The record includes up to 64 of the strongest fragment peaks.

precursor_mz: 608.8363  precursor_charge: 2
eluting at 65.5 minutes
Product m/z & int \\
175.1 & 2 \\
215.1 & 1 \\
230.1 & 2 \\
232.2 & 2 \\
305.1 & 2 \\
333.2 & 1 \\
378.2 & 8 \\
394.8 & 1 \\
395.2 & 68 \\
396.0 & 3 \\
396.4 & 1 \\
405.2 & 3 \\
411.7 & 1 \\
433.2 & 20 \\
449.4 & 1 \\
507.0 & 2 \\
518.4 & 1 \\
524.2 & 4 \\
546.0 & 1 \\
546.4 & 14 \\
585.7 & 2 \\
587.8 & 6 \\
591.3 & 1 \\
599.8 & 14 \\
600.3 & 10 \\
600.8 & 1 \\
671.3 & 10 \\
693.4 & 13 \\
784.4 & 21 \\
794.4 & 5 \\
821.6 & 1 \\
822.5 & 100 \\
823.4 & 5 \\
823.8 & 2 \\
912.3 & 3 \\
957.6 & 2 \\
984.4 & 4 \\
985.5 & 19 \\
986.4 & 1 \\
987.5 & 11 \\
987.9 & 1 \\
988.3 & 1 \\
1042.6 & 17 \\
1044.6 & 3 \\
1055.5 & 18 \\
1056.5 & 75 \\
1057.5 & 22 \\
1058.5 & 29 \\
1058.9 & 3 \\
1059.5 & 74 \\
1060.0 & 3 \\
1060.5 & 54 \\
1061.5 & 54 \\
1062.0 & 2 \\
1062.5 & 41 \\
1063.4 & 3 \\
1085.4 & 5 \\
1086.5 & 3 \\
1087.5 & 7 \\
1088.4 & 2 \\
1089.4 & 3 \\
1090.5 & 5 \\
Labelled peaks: y1 = 175.1; y2 = 232.2; y3-NH3 = 378.2; y3 = 395.2; a1 = 405.2; b1 = 433.2; a2 = 518.4; y4 = 524.2; b2 = 546.4; precursor-H2O(2+) = 599.8; y5 = 671.3; b3 = 693.4; y6 = 784.4; b4 = 822.5; b4 isotope = 823.4; b5 = 985.5; b5 isotope = 986.4; b6 = 1042.6
Best match: (tmtpro)-QLFEYGR
Confidence in the match: almost certain, 99%
Modifications: a TMTpro tag on the N-terminus
Explained intensity: 41%
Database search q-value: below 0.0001
Source protein: Large ribosomal subunit protein bL17 (rplQ, A0A291QDQ5)
Protein's organism: Streptomyces formicae
Measured neutral mass: 1215.658 Da
Residues the ladder does not order: none

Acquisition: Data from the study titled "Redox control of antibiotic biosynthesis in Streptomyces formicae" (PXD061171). Sampled organism(s): Streptomyces formicae. Experimental condition: material: whole-cell biomass; medium: SFM agar; time: 5 days growth. Digestion protease: trypsin. MS2 spectra: CID, acquired on Orbitrap Eclipse. Fragment tolerance: 0.5 m/z.